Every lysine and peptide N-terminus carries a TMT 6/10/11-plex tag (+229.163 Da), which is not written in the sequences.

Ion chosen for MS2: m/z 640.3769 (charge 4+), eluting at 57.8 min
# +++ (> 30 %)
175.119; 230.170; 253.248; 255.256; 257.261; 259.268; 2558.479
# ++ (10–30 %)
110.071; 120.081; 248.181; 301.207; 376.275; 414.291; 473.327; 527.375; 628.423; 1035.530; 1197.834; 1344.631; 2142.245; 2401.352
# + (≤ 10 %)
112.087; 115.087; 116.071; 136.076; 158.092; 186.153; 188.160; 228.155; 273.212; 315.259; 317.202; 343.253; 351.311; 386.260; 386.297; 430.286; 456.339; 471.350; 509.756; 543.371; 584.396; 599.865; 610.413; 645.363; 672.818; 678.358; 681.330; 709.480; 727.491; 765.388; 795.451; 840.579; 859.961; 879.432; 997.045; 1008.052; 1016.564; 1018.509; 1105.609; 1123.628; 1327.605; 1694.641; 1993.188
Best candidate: AILTVLKPNDRNSFNIER (weak, 50%); or AILTVLKPNDRNSFNLER (weak, 50%)
Peak assignments under the best match: {"immonium R-17": 112.087, "immonium F": 120.081, "y1-17": 158.092, "y1": 175.119, "cleaved tag": 230.170, "a1": 273.212, "b1": 301.207, "a2": 386.297, "b2": 414.291, "y8-17^2": 509.756, "b3": 527.375, "b4-18": 610.413, "b4": 628.423, "y11-17^2": 672.818, "y5": 678.358, "y11^2": 681.330, "b5-18": 709.480, "b5": 727.491, "y6": 765.388, "b6": 840.579, "y12^2": 859.961, "y7": 879.432, "y15-17^2": 1008.052, "y15^2": 1016.564, "y8-17": 1018.509, "y8": 1035.530, "b7": 1197.834, "y11-17": 1344.631, "b15": 2142.245, "precursor": 2558.479}

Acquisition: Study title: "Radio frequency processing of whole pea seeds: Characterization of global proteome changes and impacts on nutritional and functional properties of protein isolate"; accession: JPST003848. In terms of species, the sample is from Lathyrus oleraceus subsp. oleraceus. Recorded for this sample: material: seed protein isolate. Cleavage enzyme: trypsin. MS/MS acquired on Q Exactive.